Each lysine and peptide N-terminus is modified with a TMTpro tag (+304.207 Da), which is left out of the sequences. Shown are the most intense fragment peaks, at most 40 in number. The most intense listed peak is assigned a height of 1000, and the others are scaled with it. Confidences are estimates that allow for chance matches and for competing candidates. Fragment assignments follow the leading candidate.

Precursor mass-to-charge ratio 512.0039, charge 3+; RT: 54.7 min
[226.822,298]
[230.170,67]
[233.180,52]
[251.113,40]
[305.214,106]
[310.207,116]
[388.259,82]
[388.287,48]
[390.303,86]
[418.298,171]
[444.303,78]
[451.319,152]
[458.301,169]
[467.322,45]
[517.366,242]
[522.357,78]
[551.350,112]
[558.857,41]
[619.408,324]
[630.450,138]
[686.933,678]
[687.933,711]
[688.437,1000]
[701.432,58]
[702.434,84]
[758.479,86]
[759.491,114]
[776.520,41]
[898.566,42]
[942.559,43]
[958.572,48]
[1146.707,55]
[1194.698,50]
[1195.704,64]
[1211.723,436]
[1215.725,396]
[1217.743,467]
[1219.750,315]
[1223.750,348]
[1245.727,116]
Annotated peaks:
  451.319 y(1) +K
  522.357 y(2) +A
  619.408 y(3) +P
  310.207 y(3)²⁺
  388.259 y(4)²⁺ +R
  558.857 y(7)²⁺ +VIE
  418.298 b(1) +I
  517.366 b(2) +V
  630.450 b(3) +I
  759.491 b(4) +E
  458.301 b(5)²⁺ +R
  758.479 y(4)-NH3
  898.566 b(5)-NH3
  390.303 a(1)
  305.214 intact tag
Peptide call: IVIERPAK
Assignment confidence: almost certain
Modifications: only the fixed ones | Molecular formula: C58[13C]14H126N14[15N]4O17 | Backbone bonds with an ion: 7 of 7 | Order not fixed by the main ion series: none

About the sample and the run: Digestion: trypsin. Acquired on Orbitrap Fusion Lumos.